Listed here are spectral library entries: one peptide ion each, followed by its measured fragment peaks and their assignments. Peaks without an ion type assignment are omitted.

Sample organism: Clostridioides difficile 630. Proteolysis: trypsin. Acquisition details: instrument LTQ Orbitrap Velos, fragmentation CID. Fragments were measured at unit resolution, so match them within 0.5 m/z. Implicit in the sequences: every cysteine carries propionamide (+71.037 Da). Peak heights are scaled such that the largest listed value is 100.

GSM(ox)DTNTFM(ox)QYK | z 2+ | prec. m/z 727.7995
310.2 9 y2
389.1 5 b4-H2O
407.2 9 b4
421.3 6 y3-NH3
438.3 11 y3
490.2 6 b5-H2O
508.1 20 b5
585.3 29 y4
586.3 6 y4 isotope
622.2 8 b6
655.7 24 y10++
699.3 8 y11++
705.3 16 b7-H2O
706.2 16 b7-NH3
718.7 100 precursor-H2O++
732.4 5 y5
833.4 25 y6
834.4 13 y6 isotope
852.3 10 b8-H2O
853.3 11 b8-NH3
870.3 8 b8
930.5 6 y7-NH3
947.4 34 y7
948.5 15 y7 isotope
999.4 8 b9-H2O
1017.4 9 b9
1031.6 5 y8-NH3
1048.5 19 y8
1049.6 9 y8 isotope
1127.5 5 b10-H2O
1145.4 15 b10
1163.4 26 y9
1164.5 10 y9 isotope
1290.5 9 b11-H2O
1291.5 11 b11-NH3
1308.6 18 b11
1309.5 10 b11 isotope
Estimated confidence: confident

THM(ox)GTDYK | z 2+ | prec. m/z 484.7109
239.1 18 b2
292.2 8 y2-H2O or y5++
310.2 75 y2
386.3 4 b3
434.3 12 y7++
475.8 53 precursor-H2O++
583.3 12 y5
641.2 5 b6-H2O
659.3 100 b6
660.3 18 b6 isotope
730.3 32 y6
731.3 8 y6 isotope
804.4 2 b7-H2O
822.3 7 b7
823.4 3 b7 isotope
Estimated confidence: confident

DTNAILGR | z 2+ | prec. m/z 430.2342
232.2 11 y2
345.3 22 y3
421.4 100 precursor-H2O++
458.4 24 y4
515.3 24 b5
529.5 48 y5
628.4 10 b6
643.5 16 y6
Estimated confidence: confident